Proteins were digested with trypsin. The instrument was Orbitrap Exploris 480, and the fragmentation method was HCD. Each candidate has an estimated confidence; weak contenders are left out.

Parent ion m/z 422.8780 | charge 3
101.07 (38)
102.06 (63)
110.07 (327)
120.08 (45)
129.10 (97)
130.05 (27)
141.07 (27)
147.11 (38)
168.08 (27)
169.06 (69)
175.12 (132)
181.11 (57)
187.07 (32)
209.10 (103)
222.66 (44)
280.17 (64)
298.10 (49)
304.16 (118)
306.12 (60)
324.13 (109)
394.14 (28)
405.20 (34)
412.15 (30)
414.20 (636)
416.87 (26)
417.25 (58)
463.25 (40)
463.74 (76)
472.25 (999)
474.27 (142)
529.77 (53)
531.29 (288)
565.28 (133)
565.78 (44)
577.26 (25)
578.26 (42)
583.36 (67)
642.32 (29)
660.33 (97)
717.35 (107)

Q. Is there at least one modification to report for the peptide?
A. No, nothing to report.

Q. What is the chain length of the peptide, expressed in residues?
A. 11 residues long.

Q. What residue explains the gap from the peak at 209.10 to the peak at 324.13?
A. The spacing comes out at 115.03. That corresponds to aspartate (D), residue mass 115.03.

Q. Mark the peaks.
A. 175.12 [y1 +R], 222.66 [y3²⁺ +RL], 280.17 [y4²⁺ +D], 472.25 [y8²⁺], 529.77 [y9²⁺ +D], 565.28 [y10²⁺ +A], 209.10 [b2 +HA], 324.13 [b3 +D], 463.25 [y8-H2O²⁺], 463.74 [y8-NH3²⁺], 306.12 [b3-H2O], 181.11 [a2], 416.87 [parent-H2O³⁺], 187.07 [int AD], 102.06 [Imm-E], 110.07 [Imm-H]

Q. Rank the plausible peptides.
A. {"HADPGTEDRLR": "confident"}

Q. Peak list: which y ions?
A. y1, y3, y4, y8, y9 and y10.